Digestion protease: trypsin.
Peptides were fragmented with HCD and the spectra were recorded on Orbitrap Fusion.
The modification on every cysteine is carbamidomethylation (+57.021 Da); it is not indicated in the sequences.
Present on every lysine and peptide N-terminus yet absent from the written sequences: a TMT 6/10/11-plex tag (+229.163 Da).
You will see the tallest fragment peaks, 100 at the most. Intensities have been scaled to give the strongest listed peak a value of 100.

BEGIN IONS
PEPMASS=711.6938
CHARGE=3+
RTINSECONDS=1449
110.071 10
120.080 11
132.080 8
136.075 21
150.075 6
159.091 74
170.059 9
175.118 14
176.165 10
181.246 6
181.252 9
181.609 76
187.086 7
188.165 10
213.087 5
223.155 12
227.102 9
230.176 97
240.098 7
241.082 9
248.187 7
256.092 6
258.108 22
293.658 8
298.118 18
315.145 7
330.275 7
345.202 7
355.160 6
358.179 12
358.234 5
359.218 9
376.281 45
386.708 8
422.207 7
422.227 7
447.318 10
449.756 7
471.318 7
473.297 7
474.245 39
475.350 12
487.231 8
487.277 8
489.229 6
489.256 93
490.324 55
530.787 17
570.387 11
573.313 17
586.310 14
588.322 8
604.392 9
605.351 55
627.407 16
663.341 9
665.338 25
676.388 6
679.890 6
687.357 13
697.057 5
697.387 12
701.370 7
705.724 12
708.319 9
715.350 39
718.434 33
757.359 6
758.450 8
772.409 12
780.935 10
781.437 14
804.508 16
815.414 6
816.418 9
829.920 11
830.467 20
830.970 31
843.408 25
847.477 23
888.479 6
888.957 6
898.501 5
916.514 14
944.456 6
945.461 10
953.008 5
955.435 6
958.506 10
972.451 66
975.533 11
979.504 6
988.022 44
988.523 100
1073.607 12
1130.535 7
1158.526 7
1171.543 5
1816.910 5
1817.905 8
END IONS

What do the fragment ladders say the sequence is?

The precursor at m/z 711.6938, charge 3+, has a neutral mass of 2132.060 Da.

y ladder (C-terminus first), start = water + proton (19.018):
y1 376.281: +357.263 = K(+229.16)
y2 490.324: +114.043 = N
y3 605.351: +115.027 = D
y4 718.434: +113.083 = L/I
y5 847.477: +129.043 = E
y6 975.533: +128.056 = Q
Remainder from the last y ion to MH+: 1157.53 = an unread stretch

b ladder as read from the N-terminus, with a proton (1.007) as the base:
b? 489.256: +488.249 = a gap consistent with C(+57.02) + V, or M + Q, after taking off the terminal +229.16
b? 586.310: +97.054 = P
b? 715.350: +129.040 = E
b? 843.408: +128.058 = Q
b? 972.451: +129.043 = E
b? 1158.526: +186.075 = W

Together the steps give [488.249]PEQEWQELDNK, with each open stretch written as its mass. L stands for leucine or isoleucine, which have the same mass.

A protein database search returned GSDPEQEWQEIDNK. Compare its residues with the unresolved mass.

- (tmt)-GSD: calculated 488.243, observed 488.249
Total: 2132.043 Da calculated, 2132.060 Da from the precursor.

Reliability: high
Assigned peaks: immonium W 159.091; int(PEQ) 355.160; y1 376.281; y2-NH3 473.297; b3 489.256; y2 490.324; b4 586.310; y3-NH3 588.322; y3 605.351; a5 687.357; b5 715.350; y4 718.434; a6 815.414; y5-NH3 830.467; b6 843.408; y5 847.477; a7 944.456; b7-NH3 955.435; y6-NH3 958.506; b7 972.451; y6 975.533; a8 1130.535; b8 1158.526